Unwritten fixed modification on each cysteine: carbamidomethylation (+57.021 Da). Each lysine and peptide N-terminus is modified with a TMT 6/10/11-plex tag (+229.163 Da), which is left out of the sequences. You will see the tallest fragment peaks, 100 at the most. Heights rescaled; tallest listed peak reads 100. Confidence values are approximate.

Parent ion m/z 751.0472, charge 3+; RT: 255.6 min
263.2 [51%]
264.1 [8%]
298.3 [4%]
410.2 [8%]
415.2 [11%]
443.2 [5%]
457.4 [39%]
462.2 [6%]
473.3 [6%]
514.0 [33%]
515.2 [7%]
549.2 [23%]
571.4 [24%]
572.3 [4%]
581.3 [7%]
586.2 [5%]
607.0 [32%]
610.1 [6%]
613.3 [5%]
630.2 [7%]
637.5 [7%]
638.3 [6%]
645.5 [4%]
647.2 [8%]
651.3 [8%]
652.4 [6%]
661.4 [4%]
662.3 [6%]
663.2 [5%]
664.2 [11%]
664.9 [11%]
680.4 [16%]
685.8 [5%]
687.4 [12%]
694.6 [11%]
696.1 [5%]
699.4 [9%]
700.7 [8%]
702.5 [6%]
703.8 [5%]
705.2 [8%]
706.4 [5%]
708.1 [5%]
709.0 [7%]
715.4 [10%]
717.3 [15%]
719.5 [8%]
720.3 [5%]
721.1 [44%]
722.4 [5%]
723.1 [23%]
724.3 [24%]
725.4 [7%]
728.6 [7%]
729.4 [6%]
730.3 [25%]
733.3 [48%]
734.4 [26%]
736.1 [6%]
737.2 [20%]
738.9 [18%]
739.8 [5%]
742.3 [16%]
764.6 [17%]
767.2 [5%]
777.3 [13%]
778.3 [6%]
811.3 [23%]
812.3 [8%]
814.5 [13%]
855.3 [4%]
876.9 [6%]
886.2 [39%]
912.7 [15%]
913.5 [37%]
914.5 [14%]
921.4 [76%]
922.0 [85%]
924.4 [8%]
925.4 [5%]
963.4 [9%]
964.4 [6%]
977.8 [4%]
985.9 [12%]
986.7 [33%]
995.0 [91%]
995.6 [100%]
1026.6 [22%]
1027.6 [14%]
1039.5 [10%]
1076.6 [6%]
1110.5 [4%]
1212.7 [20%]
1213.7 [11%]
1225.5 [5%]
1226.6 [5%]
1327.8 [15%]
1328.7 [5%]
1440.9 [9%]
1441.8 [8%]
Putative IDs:
1) DILQDVLDADLSNEAFPF | 90%
Mods: only the fixed ones
Formula: C99[13C]4H156N21[15N]O34
Error: -2.7 ppm
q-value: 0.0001
Protein match: Sarcosine dehydrogenase, mitochondrial (Sardh, Q64380)
Protein positions: 693-710
Taxon: Rattus norvegicus
Neutral mass: 2250.120 Da
Cleavage: one end was not made by the enzyme
Residues the ladder does not order: D1-L3, N13-E14, P17-F18
Fragment assignments:
995.0  b(16)²⁺
921.4  b(15)²⁺
263.2  y(2)
721.1  b(11)²⁺
457.4  b(6)²⁺
886.2  b(14)²⁺
913.5  b(6)
514.0  b(7)²⁺
607.0  b(9)²⁺
571.4  b(3)
724.3  y(6)
811.3  y(7)
1026.6  b(7)
1212.7  b(9)
764.6  b(12)²⁺
912.7  b(15)-H2O²⁺
1327.8  b(10)
914.5  b(6)+i
1027.6  b(7)+i
814.5  b(5)
1213.7  b(9)+i
664.2  b(10)²⁺
1039.5  y(9)
1440.9  b(11)
699.4  b(4)
410.2  y(3)
812.3  y(7)+i
924.4  y(8)
1441.8  b(11)+i
725.4  y(6)+i
925.4  y(8)+i
1328.7  b(10)+i
1225.5  y(11)
1110.5  y(10)
572.3  b(3)+i

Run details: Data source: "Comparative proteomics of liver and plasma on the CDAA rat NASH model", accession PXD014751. The analysed material came from Rattus norvegicus. Protein digestion was performed with trypsin. MS/MS on Orbitrap Fusion Lumos, fragmentation by CID. Fragment m/z values are accurate only to about 0.5.